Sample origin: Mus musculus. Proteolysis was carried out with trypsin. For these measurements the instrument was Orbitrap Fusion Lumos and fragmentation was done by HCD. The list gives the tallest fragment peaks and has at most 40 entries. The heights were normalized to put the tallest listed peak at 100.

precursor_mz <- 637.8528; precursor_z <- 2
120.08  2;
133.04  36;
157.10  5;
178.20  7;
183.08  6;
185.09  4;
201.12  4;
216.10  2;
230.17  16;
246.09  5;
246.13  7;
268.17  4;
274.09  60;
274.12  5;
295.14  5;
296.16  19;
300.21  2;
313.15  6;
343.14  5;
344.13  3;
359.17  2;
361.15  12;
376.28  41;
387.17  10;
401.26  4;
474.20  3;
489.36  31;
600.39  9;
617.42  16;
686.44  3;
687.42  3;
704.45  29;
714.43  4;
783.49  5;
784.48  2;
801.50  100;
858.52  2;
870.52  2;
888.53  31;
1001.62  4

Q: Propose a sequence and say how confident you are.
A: [+42.0106]-AC[+57.0215]LSPSQLK[+229.1629]
Reliability: confident

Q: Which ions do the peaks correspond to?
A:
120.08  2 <unknown>;
133.04  36 <C(cam) immonium>;
157.10  5 <int SP-CO>;
178.20  7 <unknown>;
183.08  6 <unknown>;
185.09  4 <int SP>;
201.12  4 <int LS>;
216.10  2 <int SQ>;
230.17  16 <cleaved tag>;
246.09  5 <a2>;
246.13  7 <int C[+57.0215]L-CO>;
268.17  4 <unknown>;
274.09  60 <b2>;
274.12  5 <int C[+57.0215]L>;
295.14  5 <int PSQ-H2O>;
296.16  19 <unknown>;
300.21  2 <unknown>;
313.15  6 <int PSQ>;
343.14  5 <int C[+57.0215]LS-H2O>;
344.13  3 <unknown>;
359.17  2 <a3>;
361.15  12 <int C[+57.0215]LS>;
376.28  41 <y1>;
387.17  10 <b3>;
401.26  4 <y5^2+>;
474.20  3 <b4>;
489.36  31 <y2>;
600.39  9 <y3-NH3>;
617.42  16 <y3>;
686.44  3 <y4-H2O>;
687.42  3 <y4-NH3>;
704.45  29 <y4>;
714.43  4 <unknown>;
783.49  5 <y5-H2O>;
784.48  2 <y5-NH3>;
801.50  100 <y5>;
858.52  2 <unknown>;
870.52  2 <y6-H2O>;
888.53  31 <y6>;
1001.62  4 <y7>

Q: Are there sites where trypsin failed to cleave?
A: It has none.

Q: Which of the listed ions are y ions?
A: y1, y2, y3, y4, y5, y6 and y7.